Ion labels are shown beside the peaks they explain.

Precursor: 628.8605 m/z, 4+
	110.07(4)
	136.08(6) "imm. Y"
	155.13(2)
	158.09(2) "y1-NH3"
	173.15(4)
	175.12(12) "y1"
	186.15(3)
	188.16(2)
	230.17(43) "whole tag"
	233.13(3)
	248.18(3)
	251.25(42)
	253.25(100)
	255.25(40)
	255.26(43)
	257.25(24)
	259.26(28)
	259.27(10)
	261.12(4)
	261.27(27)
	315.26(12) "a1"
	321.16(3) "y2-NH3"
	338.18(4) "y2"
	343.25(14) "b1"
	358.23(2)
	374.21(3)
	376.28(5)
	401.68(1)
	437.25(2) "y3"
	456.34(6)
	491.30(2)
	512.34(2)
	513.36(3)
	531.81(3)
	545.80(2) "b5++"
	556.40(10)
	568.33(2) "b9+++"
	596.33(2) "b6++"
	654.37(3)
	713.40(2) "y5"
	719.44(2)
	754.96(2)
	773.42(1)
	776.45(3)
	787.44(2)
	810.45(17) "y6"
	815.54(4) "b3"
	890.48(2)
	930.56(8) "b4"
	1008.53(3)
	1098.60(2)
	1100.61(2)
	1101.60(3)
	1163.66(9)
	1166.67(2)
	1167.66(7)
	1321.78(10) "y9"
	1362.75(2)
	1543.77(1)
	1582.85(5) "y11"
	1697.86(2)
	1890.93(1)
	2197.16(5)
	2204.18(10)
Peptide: (+229.16)-IK(+229.16)DDC(+57.02)TPGK(+229.16)PYIVYR
P(correct): 99%
Modified residues: a TMT 6/10/11-plex tag on the N-terminus, a TMT 6/10/11-plex tag on K2, carbamidomethylation on C5 and a TMT 6/10/11-plex tag on K9
Molecular formula: C106[13C]12H189N24[15N]3O30S
Precursor error: +0.0 ppm
Backbone bonds with an ion: 10 of 14
Observed mass: 2511.413 Da
Residues whose order the peaks leave open: K2-D3, P7-K9, Y11-I12

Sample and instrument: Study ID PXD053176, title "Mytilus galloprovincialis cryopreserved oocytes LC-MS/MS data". The specimen is from Mytilus galloprovincialis. Sample details: material: oocytes; multiplexed conditions: seawater control, DMSO 1.5 M, ethylene glycol 1.5 M, each cryoprotectant with flash freezing or monitored slow freezing; fraction: 6. Proteolysis: trypsin. The data come from LTQ Orbitrap Elite.